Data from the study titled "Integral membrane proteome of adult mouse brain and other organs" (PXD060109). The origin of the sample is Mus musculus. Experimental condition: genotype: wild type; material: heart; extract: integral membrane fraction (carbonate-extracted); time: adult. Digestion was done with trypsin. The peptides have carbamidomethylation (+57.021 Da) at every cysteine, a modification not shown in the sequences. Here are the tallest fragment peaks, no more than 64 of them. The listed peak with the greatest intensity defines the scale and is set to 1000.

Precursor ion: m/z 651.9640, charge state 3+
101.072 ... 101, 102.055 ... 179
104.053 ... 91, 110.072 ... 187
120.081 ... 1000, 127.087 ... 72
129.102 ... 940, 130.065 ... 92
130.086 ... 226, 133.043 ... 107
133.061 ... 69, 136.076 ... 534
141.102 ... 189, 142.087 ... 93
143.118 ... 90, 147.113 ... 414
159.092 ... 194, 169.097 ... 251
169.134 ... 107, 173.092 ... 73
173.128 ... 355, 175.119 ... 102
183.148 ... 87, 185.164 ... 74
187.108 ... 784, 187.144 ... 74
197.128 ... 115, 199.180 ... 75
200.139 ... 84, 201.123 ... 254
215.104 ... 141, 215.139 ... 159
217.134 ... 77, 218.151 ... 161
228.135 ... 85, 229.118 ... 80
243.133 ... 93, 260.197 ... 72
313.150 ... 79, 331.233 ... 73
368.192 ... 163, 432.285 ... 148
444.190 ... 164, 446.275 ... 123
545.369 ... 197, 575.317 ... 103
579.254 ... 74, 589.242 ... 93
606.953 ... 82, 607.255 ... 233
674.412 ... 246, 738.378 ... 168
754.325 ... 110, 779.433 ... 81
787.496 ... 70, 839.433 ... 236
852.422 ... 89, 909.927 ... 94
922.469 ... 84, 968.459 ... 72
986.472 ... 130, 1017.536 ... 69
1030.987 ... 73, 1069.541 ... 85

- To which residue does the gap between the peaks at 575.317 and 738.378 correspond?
  A residue mass of 163.063, that of tyrosine (Y), matches the observed gap of 163.061.

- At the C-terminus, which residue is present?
  Lysine [K].

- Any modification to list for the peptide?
  Yes, the peptide has oxidation on M10.

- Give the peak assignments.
  - imm. F, 120.08
- y1-H2O, 129.10
- a2, 187.11
- imm. Y, 136.08
- y1, 147.11
- y6, 839.43
- PASGMY internal, 607.26
- y1-NH3, 130.09
- imm. W, 159.09
- imm. E, 102.06
- y5, 738.38
- PASGM internal, 444.19
- b2, 215.10
- y7, 986.47
- y3, 446.28
- y4, 575.32
- imm. M, 104.05
- y8-CH4SO, 1069.54
- y7-CH4SO, 922.47
- PASG internal, 313.15
- y2, 260.20
- y7-H2O, 968.46

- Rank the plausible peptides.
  {"DVPASGMYFM(+15.99)TYEWLK": "very strong, 98%"}

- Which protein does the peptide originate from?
  Mitochondrial carnitine/acylcarnitine carrier protein (Slc25a20, Q9Z2Z6), residues 179 to 194.

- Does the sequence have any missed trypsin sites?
  No site was missed.